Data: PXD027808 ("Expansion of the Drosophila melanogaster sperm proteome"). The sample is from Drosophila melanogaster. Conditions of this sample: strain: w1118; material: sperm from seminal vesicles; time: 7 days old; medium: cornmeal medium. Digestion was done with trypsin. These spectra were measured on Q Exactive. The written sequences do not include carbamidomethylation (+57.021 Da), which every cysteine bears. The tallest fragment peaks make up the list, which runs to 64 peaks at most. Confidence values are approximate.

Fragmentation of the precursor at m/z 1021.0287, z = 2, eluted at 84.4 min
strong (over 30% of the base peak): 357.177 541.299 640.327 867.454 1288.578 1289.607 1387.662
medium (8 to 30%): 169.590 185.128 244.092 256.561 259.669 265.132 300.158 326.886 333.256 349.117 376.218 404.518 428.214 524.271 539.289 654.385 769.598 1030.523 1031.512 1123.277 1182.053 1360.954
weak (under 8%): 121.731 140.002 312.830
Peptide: IAIDQIVEEYGAVTYTQK
P(correct): 0.90
Alternatives: none
Modified residues: none | Calculated mass: 2040.0415 Da | Intensity explained: 61% | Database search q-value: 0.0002 | From protein: AT18705p (NEST:bs17h08, Q9V3G9) | Protein positions: 171-188 | Residues the ladder does not order: I1-A2, I3-Q5, V7-E9, G11-V13, T16-K18
What each peak is: y3 +TQK = 376.218 | y4 +Y = 539.289 | y5 +T = 640.327 | y8 +GAV = 867.454 | y9 +Y = 1030.523 | y12 +VEE = 1387.662 | b2 +IA = 185.128 | b5 +IDQ = 541.299 | b6 +I = 654.385 | b5-NH3 = 524.271 | DQ internal = 244.092 | IDQ internal = 357.177 | AIDQ internal = 428.214